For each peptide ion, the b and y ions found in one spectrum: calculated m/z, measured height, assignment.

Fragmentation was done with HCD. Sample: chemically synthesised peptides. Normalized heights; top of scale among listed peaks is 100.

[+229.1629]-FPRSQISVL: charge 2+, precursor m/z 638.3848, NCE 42
132.102:17 [y1]
231.170:31 [y2]
318.202:3 [y3]
359.216:25 [b4++]
377.239:100 [b1]
423.245:55 [b5++]
479.787:24 [b6++]
523.303:91 [b7++]
559.345:45 [y5]
572.837:15 [b8++]
630.393:12 [b3]
717.424:21 [b4]
802.478:3 [y7]
845.483:16 [b5]
899.531:50 [y8]
958.567:9 [b6]
1045.599:14 [b7]

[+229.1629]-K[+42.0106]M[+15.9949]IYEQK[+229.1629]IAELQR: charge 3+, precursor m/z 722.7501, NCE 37
175.119:100 [y1]
274.159:7 [b2++]
303.178:12 [y2]
330.701:2 [b3++]
400.276:78 [b1]
416.262:54 [y3]
543.845:9 [y7++]
545.304:10 [y4]
547.311:12 [b2]
607.875:31 [y8++]
616.341:27 [y5]
660.395:12 [b3]
672.396:10 [y9++]
719.412:10 [b7++]
729.425:19 [y6]
753.927:15 [y10++]
775.954:4 [b8++]
810.470:10 [y11++]
811.473:11 [b9++]
823.459:6 [b4]
875.994:7 [b10++]
932.536:3 [b11++]
952.501:2 [b5]
996.566:4 [b12++]
1086.683:3 [y7]
1343.784:2 [y9]
1506.848:4 [y10]

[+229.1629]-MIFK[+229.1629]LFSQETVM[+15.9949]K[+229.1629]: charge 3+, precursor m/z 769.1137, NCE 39
361.211:97 [b1]
362.217:11 [y4++]
376.276:94 [y1]
474.295:58 [b2]
489.814:81 [b4++]
523.311:28 [y2]
546.356:100 [b5++]
619.890:97 [b6++]
621.363:25 [b3]
622.380:19 [y3]
663.406:58 [b7++]
723.427:19 [y4]
727.436:58 [b8++]
791.957:92 [b9++]
842.481:72 [b10++]
842.989:58 [y10++]
852.470:8 [y5]
892.015:22 [b11++]
916.523:22 [y11++]
973.065:6 [y12++]
978.621:11 [b4]
1067.560:14 [y7]
1091.705:11 [b5]
1214.629:3 [y8]
1238.774:6 [b6]
1325.806:3 [b7]

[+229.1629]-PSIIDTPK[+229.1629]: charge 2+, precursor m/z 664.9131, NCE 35
327.223:2 [b1]
376.276:41 [y1]
414.255:43 [b2]
473.328:100 [y2]
527.339:42 [b3]
574.376:81 [y3]
640.423:23 [b4]
689.403:26 [y4]
755.450:87 [b5]
802.487:17 [y5]
856.498:20 [b6]
915.571:5 [y6]
1002.603:4 [y7]

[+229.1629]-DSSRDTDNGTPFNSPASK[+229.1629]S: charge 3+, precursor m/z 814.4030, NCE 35
338.185:5 [b4++]
345.197:23 [b1]
359.718:24 [y5++]
395.698:30 [b5++]
403.234:4 [y6++]
432.229:7 [b2]
463.308:16 [y2]
503.736:95 [b7++]
519.261:5 [b3]
550.340:36 [y3]
560.757:11 [b8++]
582.317:11 [y9++]
589.268:17 [b9++]
621.377:25 [y4]
639.792:36 [b10++]
675.362:2 [b4]
688.318:9 [b11++]
718.430:100 [y5]
761.852:16 [b12++]
790.389:5 [b5]
805.462:34 [y6]
818.874:31 [b13++]
862.390:16 [b14++]
910.916:2 [b15++]
919.505:21 [y7]
946.435:3 [b16++]
1005.490:2 [y17++]
1006.464:13 [b7]
1049.006:7 [y18++]
1066.573:8 [y8]
1120.507:4 [b8]
1163.626:18 [y9]
1177.528:3 [b9]
1278.576:10 [b10]
1321.695:1 [y11]
1435.738:3 [y12]
1522.697:2 [b12]
1636.740:1 [b13]